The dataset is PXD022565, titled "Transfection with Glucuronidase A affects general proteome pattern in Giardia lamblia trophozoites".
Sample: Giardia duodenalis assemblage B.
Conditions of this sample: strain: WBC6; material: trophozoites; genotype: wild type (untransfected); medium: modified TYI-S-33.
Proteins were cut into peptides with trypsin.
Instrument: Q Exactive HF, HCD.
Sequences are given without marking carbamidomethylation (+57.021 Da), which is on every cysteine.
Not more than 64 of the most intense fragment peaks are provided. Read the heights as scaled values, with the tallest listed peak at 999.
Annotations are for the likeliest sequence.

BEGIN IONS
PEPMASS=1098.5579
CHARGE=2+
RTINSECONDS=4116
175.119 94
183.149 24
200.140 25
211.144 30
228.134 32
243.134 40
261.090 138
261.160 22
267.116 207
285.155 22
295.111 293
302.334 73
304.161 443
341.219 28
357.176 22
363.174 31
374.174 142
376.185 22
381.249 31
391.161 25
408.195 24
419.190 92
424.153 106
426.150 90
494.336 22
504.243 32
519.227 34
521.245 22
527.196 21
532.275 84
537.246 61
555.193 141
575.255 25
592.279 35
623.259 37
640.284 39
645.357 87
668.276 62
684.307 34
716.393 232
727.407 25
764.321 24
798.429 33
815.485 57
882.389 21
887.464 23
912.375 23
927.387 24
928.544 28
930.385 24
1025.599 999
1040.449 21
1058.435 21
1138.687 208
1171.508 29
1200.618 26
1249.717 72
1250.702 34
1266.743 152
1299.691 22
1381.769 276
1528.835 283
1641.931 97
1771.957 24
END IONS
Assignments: 175.119: y1 +R, 304.161: y2 +E, 419.190: y3 +D, 532.275: y4 +I, 645.357: y5 +I, 716.393: y6 +A, 928.544: y8 +LV, 1025.599: y9 +P, 1138.687: y10 +L, 1266.743: y11 +Q, 1381.769: y12 +D, 1528.835: y13 +F, 1641.931: y14 +L, 295.111: b2 +MY, 426.150: b3 +M, 555.193: b4 +E, 668.276: b5 +L, 930.385: b7 +FD, 1058.435: b8 +Q, 1171.508: b9 +L, 798.429: y7-NH3, 1249.717: y11-NH3, 912.375: b7-H2O, 267.116: a2, 527.196: a4, 640.284: a5, 183.149: internal-LP-CO, 211.144: internal-LP, 243.134: internal-EL, 261.090: internal-ME, 261.160: internal-LF, 357.176: internal-DQL, 374.174: internal-MEL, 376.185: internal-LFD, 381.249: internal-PLVA, 391.161: internal-FDQ, 424.153: internal-YME, 494.336: internal-PLVAI, 504.243: internal-LFDQ, 521.245: internal-MELF
Peptide: MYMELFDQLPLVAIIDER
ID confidence: 99%
Chemical formula: C100H158N22O29S2
Error: +0.3 ppm
Intensity explained: 86%
Bond coverage: 15 of 17
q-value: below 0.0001
Protein: Serine/threonine-protein phosphatase (QR46_2387, A0A132NVA3)
Protein positions: 143-160
Precursor neutral mass: 2195.101 Da